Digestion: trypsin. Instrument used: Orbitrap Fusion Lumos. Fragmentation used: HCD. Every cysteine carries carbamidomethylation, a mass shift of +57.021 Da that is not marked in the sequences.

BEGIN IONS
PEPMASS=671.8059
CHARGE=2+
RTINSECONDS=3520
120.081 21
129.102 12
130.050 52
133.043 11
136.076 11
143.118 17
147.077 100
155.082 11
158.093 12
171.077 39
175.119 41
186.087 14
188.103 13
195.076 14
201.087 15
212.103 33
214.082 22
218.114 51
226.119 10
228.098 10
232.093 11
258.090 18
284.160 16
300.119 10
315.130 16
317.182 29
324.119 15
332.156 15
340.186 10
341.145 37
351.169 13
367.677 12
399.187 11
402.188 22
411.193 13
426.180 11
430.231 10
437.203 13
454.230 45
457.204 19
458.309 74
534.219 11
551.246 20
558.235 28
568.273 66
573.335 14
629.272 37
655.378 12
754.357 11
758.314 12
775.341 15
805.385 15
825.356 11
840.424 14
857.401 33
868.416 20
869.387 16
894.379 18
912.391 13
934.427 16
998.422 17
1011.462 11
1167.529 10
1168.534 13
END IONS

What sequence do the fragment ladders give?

Precursor: m/z 671.8059; charge: 2+; neutral mass: 1341.597 Da.

y ions in order from the C-terminus, measured from water plus a proton (19.018):
y1 147.077: +128.059 = Q
y2 218.114: +71.037 = A
y3 332.156: +114.042 = N
y? 775.341: +443.185 = an unread stretch
Step from the final y ion to the whole peptide (MH+): 567.26 = an unread stretch

We read the b series from the N-terminus, starting from a proton (1.007):
b2 212.103: +211.096 = a gap (could be N + P, in either order)
b3 341.145: +129.042 = E
b4 454.230: +113.085 = L/I
b5 568.273: +114.043 = N
b7 825.356: +257.083 = a gap (could be C(+57.02) + P, or E + Q, in either order)
b8 912.391: +87.035 = S
b9 1011.462: +99.071 = V
The gap from the last b ion to the whole peptide (MH+, less water) is 313.13, which corresponds to an unread stretch

These steps get as far as (211.096 Da)ELN(257.083 Da)SVNAQ, leaving the gaps open. Any L could be I.

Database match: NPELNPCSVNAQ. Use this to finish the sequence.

Gap 211.096 -> NP (211.096)
Gap 257.083 -> PC(cam) (257.083)
Whole peptide: calculated 1341.598 Da, measured 1341.597.

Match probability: 99%
What each peak is: 130.05 is y1-NH3; 133.04 is imm(C(cam)); 147.08 is y1; 158.09 is internal-NA-CO; 186.09 is internal-NA; 195.08 is b2-NH3; 201.09 is y2-NH3; 212.10 is b2; 218.11 is y2; 258.09 is internal-PC; 315.13 is y3-NH3; 324.12 is b3-NH3; 332.16 is y3; 340.19 is internal-PEL; 341.15 is b3; 437.20 is b4-NH3; 454.23 is b4; 551.25 is b5-NH3; 558.24 is internal-PCSVN; 568.27 is b5; 629.27 is internal-PCSVNA; 758.31 is y7-NH3; 775.34 is y7; 825.36 is b7; 894.38 is b8-H2O; 912.39 is b8; 1011.46 is b9